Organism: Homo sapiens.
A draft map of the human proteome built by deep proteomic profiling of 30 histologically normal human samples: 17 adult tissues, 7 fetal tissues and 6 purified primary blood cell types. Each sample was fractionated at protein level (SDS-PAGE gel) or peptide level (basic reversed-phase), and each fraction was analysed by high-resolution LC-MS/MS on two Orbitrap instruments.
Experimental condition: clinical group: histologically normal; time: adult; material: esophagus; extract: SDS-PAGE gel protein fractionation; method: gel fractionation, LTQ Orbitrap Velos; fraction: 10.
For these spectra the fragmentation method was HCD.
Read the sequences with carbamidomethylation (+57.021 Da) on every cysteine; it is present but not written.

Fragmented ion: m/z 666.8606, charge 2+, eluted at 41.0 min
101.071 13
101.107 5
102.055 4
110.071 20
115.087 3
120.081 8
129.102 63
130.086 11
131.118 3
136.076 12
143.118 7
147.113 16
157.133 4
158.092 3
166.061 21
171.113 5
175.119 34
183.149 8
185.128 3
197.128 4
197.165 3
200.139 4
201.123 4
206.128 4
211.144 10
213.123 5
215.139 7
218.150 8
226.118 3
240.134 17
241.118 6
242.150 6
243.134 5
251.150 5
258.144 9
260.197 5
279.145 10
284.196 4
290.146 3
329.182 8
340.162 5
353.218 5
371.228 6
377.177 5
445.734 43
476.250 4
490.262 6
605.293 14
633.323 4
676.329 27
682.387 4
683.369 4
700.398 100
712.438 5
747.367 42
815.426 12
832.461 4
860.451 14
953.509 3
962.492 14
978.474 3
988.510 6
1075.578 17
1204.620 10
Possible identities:
1) KELFDPIISDR [0.99]
Molecular formula: C60H97N15O19 | Theoretical neutral mass: 1331.7085 Da | Error: -1.4 ppm | Intensity explained: 38% | Bonds covered: 9 of 10 | Taxon: Homo sapiens | Measured neutral mass: 1331.707 Da | Residues whose order the peaks leave open: P6-I7
Identified fragments:
101.107: a1
102.055: Imm-E
120.081: Imm-F
158.092: y1-NH3
175.119: y1
240.134: b2-H2O
241.118: b2-NH3
258.144: b2
290.146: y2
353.218: b3-H2O
371.228: b3
377.177: y3
490.262: y4
633.323: b5
682.387: y6-H2O
683.369: y6-NH3
700.398: y6
815.426: y7
962.492: y8
1075.578: y9
1204.620: y10